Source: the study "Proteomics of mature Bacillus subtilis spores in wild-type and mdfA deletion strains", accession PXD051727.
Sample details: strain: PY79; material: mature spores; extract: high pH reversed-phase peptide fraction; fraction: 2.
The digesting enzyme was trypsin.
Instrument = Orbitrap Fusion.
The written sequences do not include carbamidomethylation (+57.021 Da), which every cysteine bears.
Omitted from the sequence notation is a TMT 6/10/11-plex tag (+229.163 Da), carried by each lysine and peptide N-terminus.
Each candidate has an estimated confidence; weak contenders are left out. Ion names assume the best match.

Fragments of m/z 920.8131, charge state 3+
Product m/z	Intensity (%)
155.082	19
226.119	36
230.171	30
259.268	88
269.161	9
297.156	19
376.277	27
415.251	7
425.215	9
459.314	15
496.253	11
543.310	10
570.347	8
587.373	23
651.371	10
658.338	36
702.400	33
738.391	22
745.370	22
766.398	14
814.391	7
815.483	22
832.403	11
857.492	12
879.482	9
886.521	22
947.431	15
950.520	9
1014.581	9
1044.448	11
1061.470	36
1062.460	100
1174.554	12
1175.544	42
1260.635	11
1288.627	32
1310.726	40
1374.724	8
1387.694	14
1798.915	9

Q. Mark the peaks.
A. int. PGA = 226.119, cleaved tag = 230.171, int. PGAA = 297.156, y1+ = 376.277, b2+ = 415.251, int. PGAAQ = 425.215, y2-CH4SO+ = 459.314, int. PGAAQA = 496.253, b3+ = 543.310, y3-CH4SO+ = 587.373, y3+ = 651.371, b4+ = 658.338, y4-CH4SO+ = 702.400, b5+ = 745.370, y4+ = 766.398, b6-H2O+ = 814.391, y5-CH4SO+ = 815.483, b6+ = 832.403, y5+ = 879.482, y6-CH4SO+ = 886.521, y6+ = 950.520, y7-CH4SO+ = 1014.581, b8-NH3+ = 1044.448, b8+ = 1061.470, b9+ = 1174.554, y11-CH4SO+ = 1310.726, y11+ = 1374.724

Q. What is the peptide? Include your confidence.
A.
* ANQN[+0.9840]SSNDLLVPGAAQAIDQM[+15.9949]K, probability 0.98

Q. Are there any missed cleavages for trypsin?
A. No missed sites.

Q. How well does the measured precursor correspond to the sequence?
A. Calculated m/z: 920.8128; error: +0.3 ppm.

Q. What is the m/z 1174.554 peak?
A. The signal at m/z 1174.554 is annotated b9+: the first 9 residues (ANQNSSNDL), charge 1+.